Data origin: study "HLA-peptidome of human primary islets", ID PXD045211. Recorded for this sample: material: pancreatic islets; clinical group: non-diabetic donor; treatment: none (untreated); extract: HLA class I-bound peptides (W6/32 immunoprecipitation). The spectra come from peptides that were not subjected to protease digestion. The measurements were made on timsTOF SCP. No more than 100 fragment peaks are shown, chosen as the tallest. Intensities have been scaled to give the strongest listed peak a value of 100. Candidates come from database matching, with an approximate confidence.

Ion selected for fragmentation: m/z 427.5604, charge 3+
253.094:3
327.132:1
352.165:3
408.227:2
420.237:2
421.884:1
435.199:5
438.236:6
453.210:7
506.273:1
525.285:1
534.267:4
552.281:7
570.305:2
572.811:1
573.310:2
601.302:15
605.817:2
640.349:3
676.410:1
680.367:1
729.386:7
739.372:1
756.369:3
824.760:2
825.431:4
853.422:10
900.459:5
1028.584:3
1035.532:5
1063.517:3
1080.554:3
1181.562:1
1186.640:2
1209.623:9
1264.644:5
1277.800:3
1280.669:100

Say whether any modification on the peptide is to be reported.
The answer is no.

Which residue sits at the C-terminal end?
Alanine (A)

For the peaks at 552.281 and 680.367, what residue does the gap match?
The observed gap, 128.086, agrees with the residue mass of lysine (K), 128.095.

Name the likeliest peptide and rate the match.
HDVTVKYYGKA (0.99)

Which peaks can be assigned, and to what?
m/z 1280.669: prec
m/z 601.302: y5
m/z 552.281: b5
m/z 453.210: b4
m/z 729.386: y6
m/z 438.236: y4
m/z 1035.532: a9
m/z 435.199: b4-18
m/z 534.267: b5-18
m/z 825.431: b7-18
m/z 253.094: b2
m/z 1063.517: b9
m/z 352.165: b3
m/z 1028.584: y9
m/z 680.367: b6
m/z 506.273: y9-17^2
m/z 421.884: prec-17^3

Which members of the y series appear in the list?
y4, y5, y6 and y9.

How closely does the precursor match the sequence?
By calculation the m/z is 427.5593, which means an error of +2.6 ppm.

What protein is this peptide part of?
Xaa-Arg dipeptidase (PM20D2, Q8IYS1), residues 204 to 214.